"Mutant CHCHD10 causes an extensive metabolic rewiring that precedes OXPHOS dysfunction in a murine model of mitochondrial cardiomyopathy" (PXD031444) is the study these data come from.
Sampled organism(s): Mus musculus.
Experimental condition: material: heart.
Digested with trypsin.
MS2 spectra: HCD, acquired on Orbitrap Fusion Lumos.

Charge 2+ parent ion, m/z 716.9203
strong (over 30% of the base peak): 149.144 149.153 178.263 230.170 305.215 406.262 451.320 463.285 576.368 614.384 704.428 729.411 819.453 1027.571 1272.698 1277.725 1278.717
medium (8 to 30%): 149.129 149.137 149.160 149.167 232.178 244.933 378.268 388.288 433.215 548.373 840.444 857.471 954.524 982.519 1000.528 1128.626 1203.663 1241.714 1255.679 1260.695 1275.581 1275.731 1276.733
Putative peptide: [TMTpro]-TGIQDYK[TMTpro] (99%)
Molecular formula: C52[13C]14H107N11[15N]4O19
Error: +2.9 ppm
Bond coverage: 6 of 6
Protein match: Protein phosphatase 1 regulatory subunit 3A (Ppp1r3a, Q99MR9)
Position in protein: 470-476
Taxon: Mus musculus
Neutral mass: 1431.826 Da
Stretches of unproven order: none
Identified fragments: y1 451.320, y2 614.384, y3 729.411, y4 857.471, y6 1027.571, b1 406.262, b2 463.285, b3 576.368, b4 704.428, b5 819.453, b6 982.519, y4-NH3 840.444, a1 378.268, a3 548.373, a6 954.524, tag ion 305.215